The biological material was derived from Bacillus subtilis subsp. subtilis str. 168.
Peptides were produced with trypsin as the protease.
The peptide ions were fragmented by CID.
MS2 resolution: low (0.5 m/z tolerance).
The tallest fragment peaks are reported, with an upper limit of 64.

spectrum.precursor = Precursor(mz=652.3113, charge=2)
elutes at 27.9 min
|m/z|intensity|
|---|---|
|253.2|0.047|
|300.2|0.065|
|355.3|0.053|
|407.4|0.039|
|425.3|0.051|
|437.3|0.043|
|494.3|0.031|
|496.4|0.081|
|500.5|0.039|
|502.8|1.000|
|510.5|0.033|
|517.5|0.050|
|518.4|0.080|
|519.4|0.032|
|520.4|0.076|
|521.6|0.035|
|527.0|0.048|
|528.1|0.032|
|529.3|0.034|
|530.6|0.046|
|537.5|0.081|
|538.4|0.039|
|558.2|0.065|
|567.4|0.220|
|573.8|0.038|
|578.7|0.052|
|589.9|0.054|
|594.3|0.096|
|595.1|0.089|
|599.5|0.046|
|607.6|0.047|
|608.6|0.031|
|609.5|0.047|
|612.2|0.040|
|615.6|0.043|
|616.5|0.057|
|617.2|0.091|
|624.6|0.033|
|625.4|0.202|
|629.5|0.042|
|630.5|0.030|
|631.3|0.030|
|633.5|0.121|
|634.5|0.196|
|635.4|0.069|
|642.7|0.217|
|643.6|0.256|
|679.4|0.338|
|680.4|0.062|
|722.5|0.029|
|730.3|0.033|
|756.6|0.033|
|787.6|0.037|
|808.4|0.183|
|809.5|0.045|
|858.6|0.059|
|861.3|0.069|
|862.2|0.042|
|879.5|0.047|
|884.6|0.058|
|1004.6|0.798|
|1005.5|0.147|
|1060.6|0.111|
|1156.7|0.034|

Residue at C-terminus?
Tyrosine, written Y.

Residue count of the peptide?
11 residues in total.

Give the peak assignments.
b3 300.2, b5 496.4, y8^2+ 502.8, y9^2+ 567.4, b6 625.4, parent-18^2+ 643.6, y5 679.4, y5 iso1 680.4, b7 722.5, y6 808.4, y6 iso1 809.5, y8 1004.6, y8 iso1 1005.5

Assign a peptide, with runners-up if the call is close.
GLEPVEPREDY [almost certain, 98%]